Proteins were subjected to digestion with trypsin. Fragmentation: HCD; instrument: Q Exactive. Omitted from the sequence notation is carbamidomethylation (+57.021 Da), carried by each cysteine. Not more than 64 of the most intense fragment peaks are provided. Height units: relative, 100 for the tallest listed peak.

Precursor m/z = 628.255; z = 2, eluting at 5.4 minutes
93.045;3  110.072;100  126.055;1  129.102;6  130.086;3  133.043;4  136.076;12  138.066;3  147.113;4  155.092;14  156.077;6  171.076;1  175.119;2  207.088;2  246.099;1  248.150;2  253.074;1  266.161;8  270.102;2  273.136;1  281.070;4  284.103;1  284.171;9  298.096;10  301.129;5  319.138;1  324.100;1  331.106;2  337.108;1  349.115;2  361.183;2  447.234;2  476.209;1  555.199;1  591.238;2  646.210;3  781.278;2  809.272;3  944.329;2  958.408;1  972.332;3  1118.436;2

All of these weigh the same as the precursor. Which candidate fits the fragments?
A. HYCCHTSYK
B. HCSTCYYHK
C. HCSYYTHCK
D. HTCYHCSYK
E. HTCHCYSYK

(B)
Tally of matched b and y ions: 4 for A, 10 for B, 5 for C, 3 for D and 3 for E.

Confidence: 0.99
Explained peaks: immonium H (110.072); y1-H2O (129.102); y1-NH3 (130.086); immonium C(cam) (133.043); immonium Y (136.076); y1 (147.113); y2-H2O (266.161); a2 (270.102); int(YH-CO) (273.136); y2 (284.171); b2 (298.096); int(YH) (301.129); int(CY) (324.100); int(CST-H2O) (331.106); int(CST) (349.115); y3 (447.234); b8++ (555.199); b5 (646.210); a6 (781.278); b6 (809.272); y7 (958.408); b7 (972.332); y8 (1118.436)